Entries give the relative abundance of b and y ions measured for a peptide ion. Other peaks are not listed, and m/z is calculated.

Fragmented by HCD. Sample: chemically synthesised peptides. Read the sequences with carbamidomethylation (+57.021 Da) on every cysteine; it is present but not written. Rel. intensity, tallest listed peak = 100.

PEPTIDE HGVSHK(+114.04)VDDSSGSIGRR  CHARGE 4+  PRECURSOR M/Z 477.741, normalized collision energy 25
175.119 4 y1
195.088 6 b2
251.166 2 y4^2
259.627 13 b5^2
294.156 3 b3
380.696 48 b6^2
381.188 21 b4
388.242 2 y3
410.225 27 y8^2
430.230 35 b7^2
464.239 25 y12^3
467.739 20 y9^2
487.744 10 b8^2
509.926 7 y13^3
518.247 13 b5
525.252 64 y10^2
538.936 14 y14^3
545.257 14 b9^2
571.959 15 y15^3
574.786 100 y11^2
578.615 7 b16^3
590.966 79 y16^3
695.855 38 y12^2
704.316 4 b13^2
807.901 2 y14^2

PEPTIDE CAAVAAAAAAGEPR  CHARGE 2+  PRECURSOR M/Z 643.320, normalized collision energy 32
175.119 7 y1
232.075 35 b2
272.172 28 y2
303.112 100 b3
402.181 14 b4
458.236 8 y4
473.218 6 b5
529.273 10 y5
544.255 5 b6
600.310 16 y6
615.292 4 b7
671.347 22 y7
686.329 5 b8
742.384 29 y8
813.421 39 y9
884.458 73 y10
983.527 21 y11
1054.564 18 y12

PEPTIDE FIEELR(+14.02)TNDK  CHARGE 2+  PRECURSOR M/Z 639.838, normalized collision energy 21
147.113 46 y1
261.160 62 b2
262.140 8 y2
390.202 9 b3
445.241 7 y7^2
477.230 10 y4
509.762 82 y8^2
519.245 11 b4
566.304 39 y9^2
632.329 19 b5
647.347 27 y5
760.431 32 y6
889.474 41 y7
1017.536 13 b8
1018.516 100 y8
1132.563 74 b9

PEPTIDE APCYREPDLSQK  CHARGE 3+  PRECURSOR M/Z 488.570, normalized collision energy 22
147.113 2 y1
169.097 15 b2
329.128 5 b3
344.187 5 y6^2
389.171 5 b6^2
475.287 7 y4
486.759 7 y8^2
495.211 5 b8^2
568.291 24 y9^2
648.306 100 y10^2
659.298 2 b11^2
687.367 5 y6
696.832 49 y11^2